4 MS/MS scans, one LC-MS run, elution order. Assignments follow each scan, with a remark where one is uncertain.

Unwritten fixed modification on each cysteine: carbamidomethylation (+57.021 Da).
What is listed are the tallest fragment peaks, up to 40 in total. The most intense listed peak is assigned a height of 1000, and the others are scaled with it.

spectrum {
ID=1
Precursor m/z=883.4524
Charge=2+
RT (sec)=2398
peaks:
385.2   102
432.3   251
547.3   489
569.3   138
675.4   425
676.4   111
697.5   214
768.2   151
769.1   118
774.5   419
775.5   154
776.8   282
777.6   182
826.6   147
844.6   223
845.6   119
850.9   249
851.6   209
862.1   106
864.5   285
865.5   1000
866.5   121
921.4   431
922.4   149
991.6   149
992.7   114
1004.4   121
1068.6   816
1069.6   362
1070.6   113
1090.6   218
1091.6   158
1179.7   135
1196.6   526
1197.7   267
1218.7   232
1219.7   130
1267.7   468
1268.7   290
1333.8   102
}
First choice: IVGDLAQFM(ox)VQN(deam)GLSR picked at isotope +1
Certainty: probable, 90%
Bond coverage: 9 of 15
Protein's organism: Homo sapiens
Order not shown by the fragments: I1-D4, G13-R16
Matched peaks:
1068.6	y9
1196.6	y10
547.3	y5
1267.7	y11
921.4	y8
675.4	y6
774.5	y7
1069.6	y9 13C
1268.7	y11 13C
1197.7	y10 13C
432.3	y4
1218.7	b11
844.6	b8
1090.6	b10
697.5	b7
1091.6	b10 13C
775.5	y7 13C
922.4	y8 13C
991.6	b9
826.6	y15^2+ or b8-H2O
569.3	b6
1179.7	y10-NH3
1219.7	b11 13C
845.6	b8 13C
992.7	b9 13C
676.4	y6 13C
1333.8	b12
385.2	b4

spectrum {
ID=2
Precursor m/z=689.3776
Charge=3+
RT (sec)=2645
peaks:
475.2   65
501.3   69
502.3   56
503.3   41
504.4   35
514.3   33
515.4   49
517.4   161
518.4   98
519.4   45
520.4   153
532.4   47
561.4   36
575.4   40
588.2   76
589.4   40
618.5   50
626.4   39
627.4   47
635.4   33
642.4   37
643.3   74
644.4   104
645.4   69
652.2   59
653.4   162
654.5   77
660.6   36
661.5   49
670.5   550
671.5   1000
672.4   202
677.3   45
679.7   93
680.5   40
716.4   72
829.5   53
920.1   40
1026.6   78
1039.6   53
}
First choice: IIAATIEN(deam)AQPILQIDNAR picked at isotope +1
Certainty: uncertain, 55%
Also possible: IIAATIENAQ(deam)PILQIDNAR picked at isotope +1, outside chance, 20%; something unlisted, outside chance, 25%
Matched peaks (first sequence):
520.4	y9^2+
1026.6	b10
716.4	y6
475.2	y4
829.5	y7
1039.6	y9
920.1	y17^2+

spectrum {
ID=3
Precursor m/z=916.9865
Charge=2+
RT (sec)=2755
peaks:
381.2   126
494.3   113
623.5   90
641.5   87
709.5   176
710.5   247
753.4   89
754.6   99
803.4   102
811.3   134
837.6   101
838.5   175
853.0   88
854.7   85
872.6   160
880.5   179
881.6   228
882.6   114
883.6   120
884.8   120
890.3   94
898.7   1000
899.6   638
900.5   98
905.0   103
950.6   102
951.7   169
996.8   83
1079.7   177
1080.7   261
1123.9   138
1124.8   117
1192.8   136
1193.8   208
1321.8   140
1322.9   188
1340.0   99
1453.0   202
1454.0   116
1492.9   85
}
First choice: VLQ(deam)GLEIELQSQLSM(ox)K
Certainty: uncertain, 50%
Also possible: VLQGLEIELQ(deam)SQLSM(ox)K, outside chance, 15%; VLQGLEIELQSQ(deam)LSM(ox)K, outside chance, 15%; something unlisted, outside chance, 20%
Matched peaks (first sequence):
1193.8	b11-H2O
1453.0	b13
1322.9	b12-NH3
1079.7	y9
709.5	y6
1321.8	y11
1192.8	y10
811.3	y14^2+
381.2	y3 or b4-H2O
883.6	b8
1454.0	b13 13C
494.3	y4 or b5-H2O
950.6	y8
837.6	y7
1340.0	b12
754.6	b7
623.5	b6-H2O
641.5	b6
996.8	b9

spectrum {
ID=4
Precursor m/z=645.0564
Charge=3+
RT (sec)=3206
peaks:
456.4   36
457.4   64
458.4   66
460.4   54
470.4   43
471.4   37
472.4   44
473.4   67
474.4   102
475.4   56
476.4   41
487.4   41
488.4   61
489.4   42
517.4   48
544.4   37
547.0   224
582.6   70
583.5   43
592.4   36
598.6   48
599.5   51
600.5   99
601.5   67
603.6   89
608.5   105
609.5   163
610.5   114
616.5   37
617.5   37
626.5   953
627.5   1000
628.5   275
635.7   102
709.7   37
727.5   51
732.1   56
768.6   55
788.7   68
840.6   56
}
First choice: unknown

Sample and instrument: Biological source: Homo sapiens. The study maps proteins bound to the long non-coding RNA TUG1 in HEK293T cells by CRISPR-guided proximity biotinylation (CARPID) followed by quantitative mass spectrometry, under normal conditions and after camptothecin treatment. MALAT1-targeted CARPID serves as a specificity comparison. Recorded for this sample: strain: HEK293T; material: cells; method: CARPID proximity labelling, LC-MS/MS. Enzymatic digestion was performed using trypsin. Fragmentation | CID. Fragment m/z values are accurate only to about 0.5.